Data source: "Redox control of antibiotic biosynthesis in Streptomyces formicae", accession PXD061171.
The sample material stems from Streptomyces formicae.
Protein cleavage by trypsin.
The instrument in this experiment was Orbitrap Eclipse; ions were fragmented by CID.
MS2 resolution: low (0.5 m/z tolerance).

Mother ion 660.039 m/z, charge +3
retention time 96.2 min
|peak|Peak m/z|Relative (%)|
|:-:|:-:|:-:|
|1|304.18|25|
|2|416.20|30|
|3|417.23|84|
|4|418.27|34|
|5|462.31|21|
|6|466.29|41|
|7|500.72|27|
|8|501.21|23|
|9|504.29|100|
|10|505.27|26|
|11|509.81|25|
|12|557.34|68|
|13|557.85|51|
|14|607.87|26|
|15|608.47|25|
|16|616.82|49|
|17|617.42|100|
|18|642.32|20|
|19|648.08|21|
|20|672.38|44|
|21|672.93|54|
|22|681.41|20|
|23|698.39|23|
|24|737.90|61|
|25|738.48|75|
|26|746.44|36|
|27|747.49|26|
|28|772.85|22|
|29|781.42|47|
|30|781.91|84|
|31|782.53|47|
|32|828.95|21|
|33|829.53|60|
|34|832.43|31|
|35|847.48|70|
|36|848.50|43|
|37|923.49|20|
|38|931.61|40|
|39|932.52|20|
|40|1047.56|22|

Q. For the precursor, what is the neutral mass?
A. The neutral mass is 1977.095 Da, from (m/z − 1.00728) × 3.

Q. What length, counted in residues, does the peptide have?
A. It contains 15 residues.

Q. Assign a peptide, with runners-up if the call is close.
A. [TMTpro]-LLEDGVSLTELSIER
Match confidence: near certain, 99%
Close rivals: none

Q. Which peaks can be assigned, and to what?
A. 504.29: y4, 617.42: y5, 781.91: b12++, 417.23: y3, 847.48: y7, 557.34: b8-H2O++, 737.90: b11++, 616.82: b9++, 672.38: b10-H2O++, 848.50: y7 13C, 931.61: b6, 746.44: y6, 832.43: b5, 500.72: b7-H2O++, 607.87: b9-H2O++, 505.27: y4 13C, 304.18: y2, 509.81: b7++, 1047.56: y9, 828.95: b13-H2O++, 932.52: b6 13C, 681.41: b10++

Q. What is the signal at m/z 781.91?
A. m/z 781.91 corresponds to b12++, i.e. the first 12 residues (LLEDGVSLTELS), charge 2+.

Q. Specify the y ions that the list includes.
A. y2, y3, y4, y5, y6, y7 and y9.